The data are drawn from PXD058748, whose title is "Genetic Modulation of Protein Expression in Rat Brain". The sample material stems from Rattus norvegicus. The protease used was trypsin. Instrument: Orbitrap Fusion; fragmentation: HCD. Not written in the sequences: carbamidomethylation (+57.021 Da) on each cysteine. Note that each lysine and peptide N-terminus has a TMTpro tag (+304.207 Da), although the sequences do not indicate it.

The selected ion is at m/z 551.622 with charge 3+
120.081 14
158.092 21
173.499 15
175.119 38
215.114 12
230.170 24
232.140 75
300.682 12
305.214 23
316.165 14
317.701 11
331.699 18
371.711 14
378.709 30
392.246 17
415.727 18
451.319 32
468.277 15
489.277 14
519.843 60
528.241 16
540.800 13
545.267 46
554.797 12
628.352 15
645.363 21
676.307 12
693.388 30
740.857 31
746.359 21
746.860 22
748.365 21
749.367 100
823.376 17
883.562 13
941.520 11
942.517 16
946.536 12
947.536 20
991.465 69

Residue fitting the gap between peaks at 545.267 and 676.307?
The separation is 131.040, consistent with methionine (M) at residue mass 131.040.

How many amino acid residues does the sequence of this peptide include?
12 residues in total.

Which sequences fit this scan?
SNRPAFMPSEGR
P(correct): 0.99

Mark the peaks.
y2 at 232.140, y9 at 991.465, y5 at 545.267, y1 at 175.119, whole tag at 305.214, b3-NH3 at 645.363, y1-NH3 at 158.092, b3²⁺ at 331.699, y7 at 823.376, b1 at 392.246, y5-NH3 at 528.241, imm. F at 120.081, PAF internal at 316.165, b4-NH3²⁺ at 371.711, b6²⁺ at 489.277, y2-NH3 at 215.114, y6 at 676.307, b7²⁺ at 554.797

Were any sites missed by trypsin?
Zero.

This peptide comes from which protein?
Alpha-actinin-1 (Actn1, Q9Z1P2), residues 348 to 359; it is shared, with other genes numbering 5.